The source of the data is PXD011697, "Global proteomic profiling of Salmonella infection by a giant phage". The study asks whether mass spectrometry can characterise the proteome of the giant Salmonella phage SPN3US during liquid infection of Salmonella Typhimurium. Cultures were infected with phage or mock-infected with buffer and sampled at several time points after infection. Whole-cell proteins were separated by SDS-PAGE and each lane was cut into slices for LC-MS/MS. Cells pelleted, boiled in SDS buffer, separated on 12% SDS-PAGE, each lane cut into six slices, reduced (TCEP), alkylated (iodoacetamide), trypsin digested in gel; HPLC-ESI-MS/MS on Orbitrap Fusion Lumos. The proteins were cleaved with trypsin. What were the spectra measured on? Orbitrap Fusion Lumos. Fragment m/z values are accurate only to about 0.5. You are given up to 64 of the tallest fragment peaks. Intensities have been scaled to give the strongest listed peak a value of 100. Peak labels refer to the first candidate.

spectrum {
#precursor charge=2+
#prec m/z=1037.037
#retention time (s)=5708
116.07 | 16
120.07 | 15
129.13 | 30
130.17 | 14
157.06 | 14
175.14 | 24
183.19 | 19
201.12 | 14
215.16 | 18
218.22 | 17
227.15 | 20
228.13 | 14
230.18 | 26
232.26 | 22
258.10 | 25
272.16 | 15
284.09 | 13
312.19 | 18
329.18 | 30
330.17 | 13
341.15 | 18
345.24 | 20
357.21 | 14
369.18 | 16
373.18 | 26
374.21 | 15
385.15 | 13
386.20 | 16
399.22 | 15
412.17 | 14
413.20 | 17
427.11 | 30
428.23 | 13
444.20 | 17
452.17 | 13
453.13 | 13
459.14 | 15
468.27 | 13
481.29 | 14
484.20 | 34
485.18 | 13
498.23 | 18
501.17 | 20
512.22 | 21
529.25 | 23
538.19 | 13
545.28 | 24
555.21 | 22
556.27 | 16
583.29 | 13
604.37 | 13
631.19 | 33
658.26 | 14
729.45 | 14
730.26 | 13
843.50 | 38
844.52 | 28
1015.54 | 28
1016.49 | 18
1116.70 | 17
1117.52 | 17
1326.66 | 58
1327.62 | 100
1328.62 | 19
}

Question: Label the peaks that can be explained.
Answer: 175.14 is y1 | 232.26 is y2 | 345.24 is y3 | 545.28 is y5 | 729.45 is y7 | 843.50 is y8 | 1015.54 is y10 | 1116.70 is y11 | 1326.66 is y13 | 157.06 is b2 | 272.16 is b3 | 386.20 is b4 | 529.25 is b5 | 215.16 is y2-NH3 | 369.18 is b4-NH3 | 512.22 is b5-NH3 | 583.29 is b6-NH3 | 1327.62 is b13-NH3 | 129.13 is a2 | 501.17 is a5 | 120.07 is imm F | 1016.49 is y10 iso1 | 1328.62 is b13-NH3 iso1

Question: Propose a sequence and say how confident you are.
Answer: GVDNE(+14.02)AFPLTGDNALSLLGR
Confidence: highly likely, 90%

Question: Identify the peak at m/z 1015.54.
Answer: At m/z 1015.54: y10, corresponding to the last 10 residues (GDNALSLLGR), charge 1+.